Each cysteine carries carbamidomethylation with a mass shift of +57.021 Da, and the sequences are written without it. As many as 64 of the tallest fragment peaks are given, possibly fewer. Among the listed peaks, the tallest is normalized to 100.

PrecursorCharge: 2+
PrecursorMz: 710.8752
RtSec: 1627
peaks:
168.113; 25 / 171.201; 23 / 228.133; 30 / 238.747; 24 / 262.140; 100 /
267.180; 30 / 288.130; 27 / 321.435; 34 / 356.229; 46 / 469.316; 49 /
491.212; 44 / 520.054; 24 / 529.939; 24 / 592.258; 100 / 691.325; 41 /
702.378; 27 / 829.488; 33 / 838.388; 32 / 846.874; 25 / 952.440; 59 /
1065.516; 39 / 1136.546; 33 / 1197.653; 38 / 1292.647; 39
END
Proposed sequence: KGVAINFVTNDDK
Estimated confidence: very strong
Lower-ranked matches: n/a
PTMs: none
Elemental formula: C62H101N17O21
Calculated monoisotopic mass: 1419.7358 Da
Share of listed intensity explained: 74%
Precursor neutral mass: 1419.736 Da
Ion assignments: y2 (262.140), y4 (491.212), y5 (592.258), y6 (691.325), y7 (838.388), y8 (952.440), y9 (1065.516), y10 (1136.546), y12 (1292.647), b4 (356.229), b5 (469.316), b8 (829.488), b2-H2O (168.113), b3-H2O (267.180), IN internal (228.133)

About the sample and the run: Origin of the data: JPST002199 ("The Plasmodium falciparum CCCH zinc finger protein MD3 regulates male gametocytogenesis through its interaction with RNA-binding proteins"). Conditions of this sample: organism: Plasmodium falciparum. Cleavage enzyme: trypsin. The fragments were produced by HCD.